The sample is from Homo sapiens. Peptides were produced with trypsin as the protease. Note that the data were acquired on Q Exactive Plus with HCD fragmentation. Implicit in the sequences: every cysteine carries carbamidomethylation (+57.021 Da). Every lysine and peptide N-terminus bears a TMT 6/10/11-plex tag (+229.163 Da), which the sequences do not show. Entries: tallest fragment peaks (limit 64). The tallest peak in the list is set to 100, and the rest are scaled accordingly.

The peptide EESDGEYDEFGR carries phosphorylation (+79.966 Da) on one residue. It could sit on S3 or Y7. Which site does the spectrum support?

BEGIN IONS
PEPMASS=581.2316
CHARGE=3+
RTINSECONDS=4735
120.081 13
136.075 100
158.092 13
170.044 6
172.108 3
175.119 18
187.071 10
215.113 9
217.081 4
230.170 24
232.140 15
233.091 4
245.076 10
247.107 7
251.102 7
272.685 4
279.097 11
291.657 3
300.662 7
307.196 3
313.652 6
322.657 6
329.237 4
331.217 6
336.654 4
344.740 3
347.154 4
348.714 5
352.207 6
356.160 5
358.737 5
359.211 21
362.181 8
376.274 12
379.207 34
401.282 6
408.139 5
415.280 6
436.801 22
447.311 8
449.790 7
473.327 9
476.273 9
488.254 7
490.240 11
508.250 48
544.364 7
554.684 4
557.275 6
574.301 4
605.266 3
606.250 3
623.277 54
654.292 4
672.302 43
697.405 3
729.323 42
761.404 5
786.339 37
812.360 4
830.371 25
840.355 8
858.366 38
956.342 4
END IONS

S3 bears the modification, and the peptide is EES(+79.97)DGEYDEFGR. S3, not Y7, is consistent with y6 at 786.339 and b6 at 956.342.

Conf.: 99%
Peak identities: 136.075 (imm(Y)) | 623.277 (y5) | 508.250 (y4) | 672.302 (b4-H3PO4) | 729.323 (b5-H3PO4) | 858.366 (b6-H3PO4) | 786.339 (y6) | 379.207 (y3) | 230.170 (cleaved tag) | 359.211 (b1) | 175.119 (y1) | 232.140 (y2) | 158.092 (y1-NH3) | 120.081 (imm(F)) | 279.097 (internal YD) | 490.240 (y4-H2O) | 245.076 (internal DE) | 187.071 (internal GE) | 215.113 (y2-NH3) | 362.181 (y3-NH3) | 488.254 (b2) | 251.102 (internal YD-CO) | 557.275 (b3-H3PO4) | 331.217 (a1) | 408.139 (internal EYD) | 956.342 (b6) | 217.081 (internal DE-CO) | 605.266 (y5-H2O) | 606.250 (y5-NH3)